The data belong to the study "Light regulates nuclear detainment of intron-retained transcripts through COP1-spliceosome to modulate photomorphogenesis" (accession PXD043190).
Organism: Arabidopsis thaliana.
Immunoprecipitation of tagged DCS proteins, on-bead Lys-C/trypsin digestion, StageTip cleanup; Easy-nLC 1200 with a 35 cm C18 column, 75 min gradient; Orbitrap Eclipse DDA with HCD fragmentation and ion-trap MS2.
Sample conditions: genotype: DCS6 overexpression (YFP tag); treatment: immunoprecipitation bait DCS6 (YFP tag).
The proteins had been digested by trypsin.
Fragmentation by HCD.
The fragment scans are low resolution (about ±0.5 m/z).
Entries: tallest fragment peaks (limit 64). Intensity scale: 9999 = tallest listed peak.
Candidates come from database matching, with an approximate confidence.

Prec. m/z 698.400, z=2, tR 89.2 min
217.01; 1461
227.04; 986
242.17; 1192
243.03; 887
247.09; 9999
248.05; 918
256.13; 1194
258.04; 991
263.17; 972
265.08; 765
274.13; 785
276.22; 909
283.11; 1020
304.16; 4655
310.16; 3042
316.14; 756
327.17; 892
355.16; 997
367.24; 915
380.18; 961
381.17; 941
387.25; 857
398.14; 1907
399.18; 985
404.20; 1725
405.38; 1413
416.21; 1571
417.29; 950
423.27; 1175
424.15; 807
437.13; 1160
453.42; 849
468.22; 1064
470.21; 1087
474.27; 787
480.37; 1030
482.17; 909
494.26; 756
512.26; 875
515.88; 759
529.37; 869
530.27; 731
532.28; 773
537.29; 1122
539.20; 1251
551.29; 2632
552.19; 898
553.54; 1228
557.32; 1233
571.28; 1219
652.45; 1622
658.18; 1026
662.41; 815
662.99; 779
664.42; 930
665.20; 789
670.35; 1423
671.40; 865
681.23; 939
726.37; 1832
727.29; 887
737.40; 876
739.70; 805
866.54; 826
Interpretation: ALGIDTVPVLIGPM
Posterior probability: 0.99
Mods: none
Formula: C64H110N14O18S
Calculated monoisotopic mass: 1394.7843 Da
Explained intensity: 32%
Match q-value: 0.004
Precursor neutral mass: 1394.785 Da
Termini: one end was not made by the enzyme
Order taken from the database: A1-G3, P8-V9, P13-M14
Labelled peaks:
242.17	b3
247.09	y2
304.16	y3
327.17	a4
355.16	b4
470.21	b5
512.26	y5-H2O
530.27	y5
571.28	b6
670.35	b7
726.37	y7
727.29	y7 iso1
866.54	b9